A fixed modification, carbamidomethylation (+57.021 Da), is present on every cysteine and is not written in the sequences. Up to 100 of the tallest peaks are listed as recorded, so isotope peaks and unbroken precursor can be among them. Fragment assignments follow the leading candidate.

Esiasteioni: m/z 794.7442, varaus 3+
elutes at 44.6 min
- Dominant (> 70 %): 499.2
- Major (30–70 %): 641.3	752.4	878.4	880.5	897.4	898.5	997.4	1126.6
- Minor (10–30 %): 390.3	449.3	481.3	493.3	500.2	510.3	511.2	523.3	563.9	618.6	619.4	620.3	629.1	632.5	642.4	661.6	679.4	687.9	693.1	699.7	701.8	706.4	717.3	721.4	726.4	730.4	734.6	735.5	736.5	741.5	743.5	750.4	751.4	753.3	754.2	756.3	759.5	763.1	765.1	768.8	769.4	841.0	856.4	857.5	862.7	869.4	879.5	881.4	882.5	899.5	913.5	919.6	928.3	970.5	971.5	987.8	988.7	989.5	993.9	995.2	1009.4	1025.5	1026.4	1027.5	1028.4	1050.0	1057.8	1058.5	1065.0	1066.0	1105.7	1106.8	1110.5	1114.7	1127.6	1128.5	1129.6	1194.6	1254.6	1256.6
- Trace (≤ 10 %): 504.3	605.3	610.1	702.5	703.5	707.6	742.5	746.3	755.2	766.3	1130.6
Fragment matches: 510.3: y4+ | 641.3: y5+ +M | 769.4: y6+ +Q | 897.4: y7+ +Q | 1025.5: y8+ +Q | 1126.6: y9+ +T | 1254.6: y10+ +Q | 841.0: y16++ | 869.4: y17++ +G | 997.4: y20++ +PTG | 1065.0: y21++ +K(+8) | 390.3: b4+ | 856.4: b10+ | 913.5: b11+ +G | 970.5: b12+ +G | 1256.6: b15+ +GTQ | 629.1: b15++ | 679.4: b16++ +T | 993.9: b21++ | 751.4: y6-H2O+ | 752.4: y6-NH3+ | 880.5: y7-NH3+ | 743.5: b17++ or y22+++ | 1114.7: y22++ or b23++ | 642.4: y5+ M+1 | 753.3: y6-NH3+ M+1 | 857.5: b10+ M+1 | 881.4: y7-NH3+ M+1 | 898.5: y7+ M+1 | 1127.6: y9+ M+1
Proposed sequence: GPVK(+8)PTGGPGGGGTQTQQQMNQLK(+8), very high
Mods: a heavy SILAC label on K4 and a heavy SILAC label on K24
Chemical formula: C86[13C]12H164N28[15N]4O34S
Matched intensity: 39%
Cleavages seen: 15 of 23
Organism: Homo sapiens
Precursor neutral mass: 2381.211 Da
Residues whose order the peaks leave open: G1-V3, P5-G7, P9-G10, G13-T14, Q22-K24

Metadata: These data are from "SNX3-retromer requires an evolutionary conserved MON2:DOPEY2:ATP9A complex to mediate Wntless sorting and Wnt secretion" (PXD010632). Species: Homo sapiens. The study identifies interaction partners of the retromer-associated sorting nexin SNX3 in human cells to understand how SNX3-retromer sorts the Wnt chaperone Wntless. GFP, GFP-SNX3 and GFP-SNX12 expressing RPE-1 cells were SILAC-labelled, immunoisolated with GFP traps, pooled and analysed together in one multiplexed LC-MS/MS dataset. The protease here was trypsin. Instrument and fragmentation method: LTQ Orbitrap Velos, CID. MS2 resolution: low (0.5 m/z tolerance).